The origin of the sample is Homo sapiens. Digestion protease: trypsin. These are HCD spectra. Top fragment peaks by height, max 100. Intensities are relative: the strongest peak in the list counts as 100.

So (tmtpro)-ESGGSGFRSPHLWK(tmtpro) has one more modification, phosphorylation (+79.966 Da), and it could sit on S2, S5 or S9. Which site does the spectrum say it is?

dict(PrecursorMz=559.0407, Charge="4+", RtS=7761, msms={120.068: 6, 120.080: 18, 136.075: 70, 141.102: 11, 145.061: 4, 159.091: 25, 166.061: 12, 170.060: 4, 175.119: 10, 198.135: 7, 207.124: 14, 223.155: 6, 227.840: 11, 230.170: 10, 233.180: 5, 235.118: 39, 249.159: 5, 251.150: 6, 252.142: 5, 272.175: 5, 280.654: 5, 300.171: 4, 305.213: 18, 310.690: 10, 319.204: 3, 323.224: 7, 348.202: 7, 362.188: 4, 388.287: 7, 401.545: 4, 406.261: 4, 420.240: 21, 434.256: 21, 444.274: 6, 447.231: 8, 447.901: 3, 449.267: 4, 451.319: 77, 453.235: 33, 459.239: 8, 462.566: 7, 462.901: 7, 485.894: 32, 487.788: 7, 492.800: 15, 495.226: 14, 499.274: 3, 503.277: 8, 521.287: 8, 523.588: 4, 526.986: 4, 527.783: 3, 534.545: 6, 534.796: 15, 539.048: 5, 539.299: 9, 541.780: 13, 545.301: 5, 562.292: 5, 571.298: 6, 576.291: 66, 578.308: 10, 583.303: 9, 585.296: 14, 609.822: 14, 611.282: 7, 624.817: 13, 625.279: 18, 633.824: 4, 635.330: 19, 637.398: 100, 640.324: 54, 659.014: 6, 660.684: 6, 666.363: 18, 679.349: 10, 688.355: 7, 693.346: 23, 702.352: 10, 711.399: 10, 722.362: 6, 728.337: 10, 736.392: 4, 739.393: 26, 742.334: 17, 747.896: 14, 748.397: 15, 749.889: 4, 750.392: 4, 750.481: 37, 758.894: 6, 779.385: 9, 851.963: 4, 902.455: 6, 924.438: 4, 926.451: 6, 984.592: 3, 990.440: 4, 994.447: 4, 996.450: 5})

S9 accounts for b(8)(2+) at 541.780, b(5) at 722.362 and b(6) at 779.385, which S5 cannot do. Ion(s) b(8)(2+) at 541.780, b(3) at 578.308 and b(4) at 635.330: match for S9, no match for S2. The modification is on S9: (tmtpro)-ESGGSGFRS(ph)PHLWK(tmtpro).

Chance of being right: 0.99
Assigned peaks: 451.319 [y(1)] | 637.398 [y(2)] | 319.204 [y(2)(2+)] | 750.481 [y(3)] | 444.274 [y(4)(2+)] | 984.592 [y(5)] | 492.800 [y(5)(2+)] | 434.256 [b(1)] | 521.287 [b(2)] | 578.308 [b(3)] | 635.330 [b(4)] | 722.362 [b(5)] | 779.385 [b(6)] | 926.451 [b(7)] | 541.780 [b(8)(2+)] | 625.279 [b(9)(2+)] | 742.334 [b(11)(2+)] | 495.226 [b(11)(3+)] | 310.690 [y(2)-NH3(2+)] | 503.277 [b(2)-H2O] | 624.817 [b(10)-H3PO4(2+)] | 693.346 [b(11)-H3PO4(2+)] | 749.889 [b(12)-H3PO4(2+)] | 406.261 [a(1)] | 534.545 [parent-H3PO4(4+)] | 145.061 [internal SG] | 207.124 [internal PH-CO] | 223.155 [internal HL-CO] | 235.118 [internal PH] | 251.150 [internal HL] | 272.175 [internal LW-CO] | 300.171 [internal LW] | 348.202 [internal PHL] | 120.080 [immonium F] | 159.091 [immonium W] | 305.213 [tag ion] | 750.392 [b(12)-H3PO4(2+) 13C]